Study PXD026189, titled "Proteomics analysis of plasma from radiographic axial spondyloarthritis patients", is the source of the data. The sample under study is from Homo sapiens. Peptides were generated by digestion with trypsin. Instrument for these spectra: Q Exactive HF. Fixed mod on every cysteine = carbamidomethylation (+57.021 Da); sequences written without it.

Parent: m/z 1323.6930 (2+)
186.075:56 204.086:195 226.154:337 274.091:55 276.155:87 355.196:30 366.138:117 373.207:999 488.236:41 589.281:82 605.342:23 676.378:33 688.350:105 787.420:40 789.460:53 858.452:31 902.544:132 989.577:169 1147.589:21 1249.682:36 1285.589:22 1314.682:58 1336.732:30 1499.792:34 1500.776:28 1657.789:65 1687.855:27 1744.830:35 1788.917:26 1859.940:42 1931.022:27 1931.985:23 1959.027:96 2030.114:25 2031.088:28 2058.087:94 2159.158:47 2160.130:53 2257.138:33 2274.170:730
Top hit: RYTIAALLSPYSYSTTAVVTN[+0.9840]PKE
Confidence: high, 99%
Other contenders: none found
Mods: deamidation on N21; Monoisotopic mass: 2645.3588 Da; Precursor error: +4.8 ppm; Bond coverage: 16 of 23; Order not fixed by the main ion series: R1-A5, P10-Y11, S14-T15, K23-E24
Explained peaks:
186.075 56 unassigned
204.086 195 unassigned
226.154 337 int(PK)
274.091 55 unassigned
276.155 87 y2+
355.196 30 y3-H2O+
366.138 117 unassigned
373.207 999 y3+
488.236 41 y4+
589.281 82 y5+
605.342 23 b5+
676.378 33 b6+
688.350 105 y6+
787.420 40 y7+
789.460 53 b7+
858.452 31 y8+
902.544 132 b8+
989.577 169 b9+
1147.589 21 y11+
1249.682 36 b11+
1285.589 22 unassigned
1314.682 58 parent-H2O++
1336.732 30 b12+
1499.792 34 b13+
1500.776 28 unassigned
1657.789 65 y15+
1687.855 27 b15+
1744.830 35 y16+
1788.917 26 b16+
1859.940 42 b17+
1931.022 27 a18+
1931.985 23 unassigned
1959.027 96 b18+
2030.114 25 unassigned
2031.088 28 unassigned
2058.087 94 b19+
2159.158 47 b20+
2160.130 53 unassigned
2257.138 33 b21-NH3+
2274.170 730 b21+